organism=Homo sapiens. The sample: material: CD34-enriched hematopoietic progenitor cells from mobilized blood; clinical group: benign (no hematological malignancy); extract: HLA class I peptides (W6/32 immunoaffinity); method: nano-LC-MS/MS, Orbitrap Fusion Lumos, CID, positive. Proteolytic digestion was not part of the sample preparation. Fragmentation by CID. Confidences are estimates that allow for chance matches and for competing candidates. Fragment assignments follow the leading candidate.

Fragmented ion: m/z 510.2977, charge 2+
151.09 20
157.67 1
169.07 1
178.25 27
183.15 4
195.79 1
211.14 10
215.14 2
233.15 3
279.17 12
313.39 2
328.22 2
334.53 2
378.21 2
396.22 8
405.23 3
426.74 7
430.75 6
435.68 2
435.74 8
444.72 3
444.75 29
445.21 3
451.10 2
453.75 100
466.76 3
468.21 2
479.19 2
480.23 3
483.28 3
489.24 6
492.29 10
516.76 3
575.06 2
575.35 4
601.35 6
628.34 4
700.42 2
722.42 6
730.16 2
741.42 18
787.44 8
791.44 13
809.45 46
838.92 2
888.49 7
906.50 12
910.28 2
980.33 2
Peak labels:
ion	m/z
y2	233.15
y5	575.35
y6	722.42
y7	809.45
y7^2	405.23
y8	906.50
y8^2	453.75
b2	211.14
b5	601.35
b6	700.42
b7	787.44
b8	888.49
b8^2	444.75
y2-H2O	215.14
y7-H2O	791.44
y7-H2O^2	396.22
b8-H2O^2	435.74
a2	183.15
Assignment: LPSFRVSTL (very strong)
Explained intensity: 63%
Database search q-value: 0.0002
Protein match: Microtubule-associated serine/threonine-protein kinase 4 (MAST4, O15021)
Position in protein: 2521-2529
Precursor neutral mass: 1018.581 Da